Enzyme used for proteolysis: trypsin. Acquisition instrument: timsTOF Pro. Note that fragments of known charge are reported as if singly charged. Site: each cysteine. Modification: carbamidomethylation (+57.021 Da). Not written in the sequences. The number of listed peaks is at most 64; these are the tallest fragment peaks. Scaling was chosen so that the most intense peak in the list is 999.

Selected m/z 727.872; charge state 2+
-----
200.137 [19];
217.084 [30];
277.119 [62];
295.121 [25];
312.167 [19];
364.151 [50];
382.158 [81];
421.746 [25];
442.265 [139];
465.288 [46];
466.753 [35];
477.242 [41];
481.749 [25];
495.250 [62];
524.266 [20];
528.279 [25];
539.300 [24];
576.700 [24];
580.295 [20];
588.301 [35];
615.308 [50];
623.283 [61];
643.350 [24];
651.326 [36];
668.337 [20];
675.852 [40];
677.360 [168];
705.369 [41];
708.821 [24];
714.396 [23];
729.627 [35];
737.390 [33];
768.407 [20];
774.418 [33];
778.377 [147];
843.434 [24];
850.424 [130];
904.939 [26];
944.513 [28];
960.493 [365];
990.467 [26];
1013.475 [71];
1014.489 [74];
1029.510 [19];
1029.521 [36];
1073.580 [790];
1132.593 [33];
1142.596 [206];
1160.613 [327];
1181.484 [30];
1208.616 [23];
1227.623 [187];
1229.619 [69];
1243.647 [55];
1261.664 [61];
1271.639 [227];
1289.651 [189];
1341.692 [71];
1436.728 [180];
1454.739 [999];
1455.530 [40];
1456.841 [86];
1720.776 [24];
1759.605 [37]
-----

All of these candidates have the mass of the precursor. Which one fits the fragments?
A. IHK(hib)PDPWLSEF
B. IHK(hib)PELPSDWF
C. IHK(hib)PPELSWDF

A.

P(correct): 90%
Peak annotations:
217.08: internal SE
277.12: y2-H2O
364.15: y3-H2O
382.16: y3
465.29: b3
477.24: y4-H2O
495.25: y4
528.28: b8-H2O^2
677.36: b5
774.42: b6
778.38: y6
960.49: b7
990.47: y8
1073.58: b8
1142.60: b9-H2O
1160.61: b9
1261.66: a10
1271.64: b10-H2O
1289.65: b10
1454.74: p